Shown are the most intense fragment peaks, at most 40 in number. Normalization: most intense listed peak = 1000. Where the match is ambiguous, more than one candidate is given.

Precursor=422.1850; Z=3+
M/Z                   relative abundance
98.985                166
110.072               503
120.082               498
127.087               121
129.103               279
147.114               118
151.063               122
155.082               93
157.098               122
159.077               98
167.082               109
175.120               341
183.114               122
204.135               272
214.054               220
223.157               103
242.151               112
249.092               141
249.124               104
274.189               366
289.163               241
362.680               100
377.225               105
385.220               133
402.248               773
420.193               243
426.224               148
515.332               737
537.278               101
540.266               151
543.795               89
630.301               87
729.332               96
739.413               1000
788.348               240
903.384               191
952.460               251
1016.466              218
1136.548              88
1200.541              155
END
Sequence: TM[+15.9949]LDTM[+15.9949]NHGGR
Reliability: 0.99
Modifications: oxidation on M2 and oxidation on M6; Formula: C48H81N17O19S2; Mass error: -0.3 ppm; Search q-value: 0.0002; Species: Enterobacter cloacae
Interpreted peaks: H immonium (110.07), y1 (175.12), b2 (249.09), y3 (289.16), y4 (426.22), y5 (540.27), y7 (788.35), y8 (903.38), y9-CH4SO (952.46), y9 (1016.47)

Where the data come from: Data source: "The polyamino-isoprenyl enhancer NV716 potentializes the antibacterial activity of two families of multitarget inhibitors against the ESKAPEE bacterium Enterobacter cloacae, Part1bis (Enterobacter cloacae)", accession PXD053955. organism=Enterobacter cloacae. Sample details: strain: ATCC 23355; material: cell lysate; extract: streptavidin enrichment of click-labelled proteins. The protease here was trypsin. Instrument of acquisition: Q Exactive Plus. The peak lists were processed by MaxQuant, which moves fragments of known charge to their 1+ m/z.